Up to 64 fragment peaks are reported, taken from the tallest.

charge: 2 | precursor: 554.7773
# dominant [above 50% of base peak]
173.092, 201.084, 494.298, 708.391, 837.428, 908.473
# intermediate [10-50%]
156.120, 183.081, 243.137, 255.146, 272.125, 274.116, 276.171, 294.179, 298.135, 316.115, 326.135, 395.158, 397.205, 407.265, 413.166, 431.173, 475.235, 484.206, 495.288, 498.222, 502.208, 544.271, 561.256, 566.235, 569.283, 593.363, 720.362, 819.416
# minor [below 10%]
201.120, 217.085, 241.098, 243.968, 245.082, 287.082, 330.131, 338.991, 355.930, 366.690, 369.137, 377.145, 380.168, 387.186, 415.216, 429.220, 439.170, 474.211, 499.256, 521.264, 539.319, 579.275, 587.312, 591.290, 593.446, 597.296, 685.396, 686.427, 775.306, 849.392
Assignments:
ion	m/z
a2	173.092
b2	201.084
b3	272.125
y2-H2O	276.171
y2	294.179
int(AED)	316.115
int(EAE)	330.131
y3	407.265
int(DVSI)	415.216
int(EDVS)	431.173
y4	494.298
y5	593.363
y6	708.391
y7-H2O	819.416
y7	837.428
y8	908.473
Interpretation: AEAEDVSIFK
Posterior probability: 99%
Formula: C49H77N11O18; Calculated monoisotopic mass: 1107.5448 Da; Intensity explained: 55%; Backbone bonds with an ion: 7 of 9; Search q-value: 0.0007; Specificity: one end was not made by the enzyme; Residues whose order the peaks leave open: A1-E2, F9-K10

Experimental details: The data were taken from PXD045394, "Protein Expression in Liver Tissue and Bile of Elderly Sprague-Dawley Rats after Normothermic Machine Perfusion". Sample from Rattus norvegicus. Sample details: strain: Sprague-Dawley; material: liver tissue. The sample was digested using trypsin. The spectra were recorded on impact II.